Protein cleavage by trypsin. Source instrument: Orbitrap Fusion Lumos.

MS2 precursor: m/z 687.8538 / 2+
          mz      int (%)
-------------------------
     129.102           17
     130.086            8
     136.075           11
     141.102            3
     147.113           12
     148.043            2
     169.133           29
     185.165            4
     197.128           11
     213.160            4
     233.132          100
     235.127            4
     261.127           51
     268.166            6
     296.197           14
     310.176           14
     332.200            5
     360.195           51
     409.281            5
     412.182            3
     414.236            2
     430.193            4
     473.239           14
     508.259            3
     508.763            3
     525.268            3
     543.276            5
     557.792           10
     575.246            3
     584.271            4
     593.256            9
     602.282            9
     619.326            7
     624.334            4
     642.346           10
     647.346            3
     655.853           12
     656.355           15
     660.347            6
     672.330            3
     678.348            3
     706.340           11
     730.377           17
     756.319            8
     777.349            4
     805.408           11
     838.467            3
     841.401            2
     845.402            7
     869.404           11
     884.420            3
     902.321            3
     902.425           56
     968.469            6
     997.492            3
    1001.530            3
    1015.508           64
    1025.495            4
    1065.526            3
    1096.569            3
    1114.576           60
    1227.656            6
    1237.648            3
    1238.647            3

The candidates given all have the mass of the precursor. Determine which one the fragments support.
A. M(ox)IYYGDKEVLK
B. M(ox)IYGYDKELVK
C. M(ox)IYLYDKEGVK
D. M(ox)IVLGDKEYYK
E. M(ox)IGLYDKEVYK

Chosen: D (M(ox)IVLGDKEYYK).

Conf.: very high
Marked peaks: 129.102 is y1-H2O+ | 130.086 is y1-NH3+ | 136.075 is imm(Y) | 147.113 is y1+ | 185.165 is int. IV-CO | 197.128 is b2-CH4SO+ | 213.160 is int. IV | 233.132 is a2+ | 261.127 is b2+ | 296.197 is b3-CH4SO+ | 310.176 is y2+ | 332.200 is a3+ | 360.195 is b3+ | 409.281 is b4-CH4SO+ | 414.236 is int. LGDK | 430.193 is int. GDKE | 473.239 is y3+ | 508.259 is y8++ | 508.763 is y8++ isotope | 557.792 is y9++ | 584.271 is y4-H2O+ | 602.282 is y4+ | 655.853 is p-CH4SO++ | 656.355 is p-CH4SO++ isotope | 730.377 is y5+ | 838.467 is b8-CH4SO+ | 845.402 is y6+ | 884.420 is y7-H2O+ | 902.425 is y7+ | 997.492 is y8-H2O+ | 1001.530 is b9-CH4SO+ | 1015.508 is y8+ | 1065.526 is b9+ | 1096.569 is y9-H2O+ | 1114.576 is y9+ | 1227.656 is y10+